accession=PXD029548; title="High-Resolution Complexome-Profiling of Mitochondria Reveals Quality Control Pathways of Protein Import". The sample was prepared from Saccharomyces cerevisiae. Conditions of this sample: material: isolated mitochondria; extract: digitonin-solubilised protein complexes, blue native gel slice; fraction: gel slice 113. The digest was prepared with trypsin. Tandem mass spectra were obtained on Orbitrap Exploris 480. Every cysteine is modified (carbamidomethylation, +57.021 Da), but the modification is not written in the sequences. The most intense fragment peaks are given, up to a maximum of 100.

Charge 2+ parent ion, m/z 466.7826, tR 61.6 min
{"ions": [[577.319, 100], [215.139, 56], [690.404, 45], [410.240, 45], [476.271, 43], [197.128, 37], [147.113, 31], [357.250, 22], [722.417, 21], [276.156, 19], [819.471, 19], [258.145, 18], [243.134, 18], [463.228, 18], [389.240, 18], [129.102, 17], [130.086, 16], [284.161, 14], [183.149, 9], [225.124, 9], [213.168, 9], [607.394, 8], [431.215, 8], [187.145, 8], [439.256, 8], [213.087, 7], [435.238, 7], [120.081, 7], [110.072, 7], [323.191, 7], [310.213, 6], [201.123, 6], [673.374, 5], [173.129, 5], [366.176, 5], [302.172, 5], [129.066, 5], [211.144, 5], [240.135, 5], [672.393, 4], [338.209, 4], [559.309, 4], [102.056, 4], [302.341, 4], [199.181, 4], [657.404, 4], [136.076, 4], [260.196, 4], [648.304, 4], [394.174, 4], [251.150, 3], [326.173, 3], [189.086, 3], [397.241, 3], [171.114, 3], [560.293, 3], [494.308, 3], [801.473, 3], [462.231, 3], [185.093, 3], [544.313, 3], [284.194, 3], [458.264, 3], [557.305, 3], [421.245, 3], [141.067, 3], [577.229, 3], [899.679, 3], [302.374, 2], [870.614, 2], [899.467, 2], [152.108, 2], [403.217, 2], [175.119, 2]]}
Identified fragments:
110.072  Imm-H
129.102  y1-H2O
130.086  y1-NH3
147.113  y1
183.149  a2
211.144  b2
260.196  y2
326.173  b3
357.250  y3
366.176  internal-DIH
410.240  y7++
421.245  b4-H2O
439.256  b4
458.264  precursor-NH3++
463.228  internal-PDIH
494.308  y4
607.394  y5
673.374  b6
722.417  y6
819.471  y7
Candidates, best first:
- LPDIHPIK, probability 99%
PTMs: none; Formula: C44H73N11O11; Monoisotopic mass: 931.5491 Da; Explained intensity: 31%; Bond coverage: 7 of 7; Protein: Large ribosomal subunit protein uL5m (MRPL7, P36519); Position in protein: 123-130; Observed mass: 931.551 Da; Peptide ends: one end was not made by the enzyme